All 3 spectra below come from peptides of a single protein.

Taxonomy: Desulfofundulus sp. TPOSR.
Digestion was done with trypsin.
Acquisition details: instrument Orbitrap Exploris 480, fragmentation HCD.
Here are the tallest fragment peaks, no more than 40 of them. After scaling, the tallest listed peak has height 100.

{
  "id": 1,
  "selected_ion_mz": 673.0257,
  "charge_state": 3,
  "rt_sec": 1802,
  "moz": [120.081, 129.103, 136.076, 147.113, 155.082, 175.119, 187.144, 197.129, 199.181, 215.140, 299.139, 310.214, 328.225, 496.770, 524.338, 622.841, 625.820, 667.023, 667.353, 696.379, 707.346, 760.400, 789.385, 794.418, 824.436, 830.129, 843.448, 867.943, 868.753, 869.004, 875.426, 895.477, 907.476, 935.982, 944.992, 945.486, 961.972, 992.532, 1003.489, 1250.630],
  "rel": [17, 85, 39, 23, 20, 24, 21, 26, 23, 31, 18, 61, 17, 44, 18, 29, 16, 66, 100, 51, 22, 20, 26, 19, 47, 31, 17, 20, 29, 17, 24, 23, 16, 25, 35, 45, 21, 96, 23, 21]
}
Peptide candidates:
- LTLIYYSGNPAQGDVHLR	almost certain, 99%
What each peak is: 175.119 y1 +R | 524.338 y4 +VHL | 696.379 y6 +GD | 824.436 y7 +Q | 895.477 y8 +A | 992.532 y9 +P | 496.770 y9++ | 1250.630 y12 +SGN | 625.820 y12++ | 707.346 y13++ +Y | 215.140 b2 +LT | 328.225 b3 +L | 197.129 b2-H2O | 310.214 b3-H2O | 187.144 a2 | 667.023 precursor-H2O+++ | 667.353 precursor-NH3+++ | 136.076 immonium Y

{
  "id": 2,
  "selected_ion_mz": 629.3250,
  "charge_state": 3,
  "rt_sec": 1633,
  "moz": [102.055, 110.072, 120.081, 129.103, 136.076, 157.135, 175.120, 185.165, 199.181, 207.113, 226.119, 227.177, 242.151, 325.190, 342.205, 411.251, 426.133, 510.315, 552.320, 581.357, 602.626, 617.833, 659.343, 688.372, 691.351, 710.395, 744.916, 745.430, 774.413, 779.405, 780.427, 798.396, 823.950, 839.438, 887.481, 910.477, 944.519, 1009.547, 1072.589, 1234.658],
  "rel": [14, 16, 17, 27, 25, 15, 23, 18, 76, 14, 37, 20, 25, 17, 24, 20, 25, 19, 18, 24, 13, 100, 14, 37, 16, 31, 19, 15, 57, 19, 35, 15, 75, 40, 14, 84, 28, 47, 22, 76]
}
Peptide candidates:
- LLDYM[Oxidation]PQVAEEAVHVR	almost certain, 99%
What each peak is: 175.120 y1 +R | 411.251 y3 +HV | 510.315 y4 +V | 581.357 y5 +A | 710.395 y6 +E | 839.438 y7 +E | 910.477 y8 +A | 1009.547 y9 +V | 1234.658 y11 +PQ | 617.833 y11++ | 691.351 y12++ +M[Oxidation] | 227.177 b2 +LL | 342.205 b3 +D | 199.181 a2 | 226.119 PQ internal | 325.190 PQV internal | 426.133 DYM[Oxidation] internal | 102.055 immonium E | 110.072 immonium H | 136.076 immonium Y

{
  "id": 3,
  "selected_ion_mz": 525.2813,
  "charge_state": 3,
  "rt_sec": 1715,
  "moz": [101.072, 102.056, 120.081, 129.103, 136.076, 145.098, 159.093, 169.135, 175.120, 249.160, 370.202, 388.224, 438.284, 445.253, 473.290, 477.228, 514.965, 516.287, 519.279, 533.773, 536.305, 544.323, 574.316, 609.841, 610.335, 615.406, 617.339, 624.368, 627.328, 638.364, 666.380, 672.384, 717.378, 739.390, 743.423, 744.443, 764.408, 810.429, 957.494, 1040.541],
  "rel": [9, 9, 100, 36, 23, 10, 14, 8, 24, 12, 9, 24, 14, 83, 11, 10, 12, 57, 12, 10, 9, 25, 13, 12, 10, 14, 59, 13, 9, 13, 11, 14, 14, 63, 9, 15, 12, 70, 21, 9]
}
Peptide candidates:
- RPIAWDAFTAGAAAR	almost certain, 99%
What each peak is: 175.120 y1 +R | 445.253 y5 | 516.287 y6 +A | 617.339 y7 +T | 764.408 y8 +F | 438.284 b4 | 624.368 b5 +W | 739.390 b6 +D | 370.202 b6++ | 810.429 b7 +A | 957.494 b8 +F | 1040.541 b9-H2O | 519.279 precursor-H2O+++ | 120.081 immonium F | 159.093 immonium W

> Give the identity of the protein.
CRISPR-associated protein TM1802 (Cas_TM1802) (SAMN02745219_03415, A0A1M6MEN3, Desulfofundulus thermosubterraneus).

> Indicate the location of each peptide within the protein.
LTLIYYSGNPAQGDVHLR (409-426), LLDYMPQVAEEAVHVR (440-455), RPIAWDAFTAGAAAR (498-512).

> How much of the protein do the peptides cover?
covered=49; length=694 residues; coverage=7%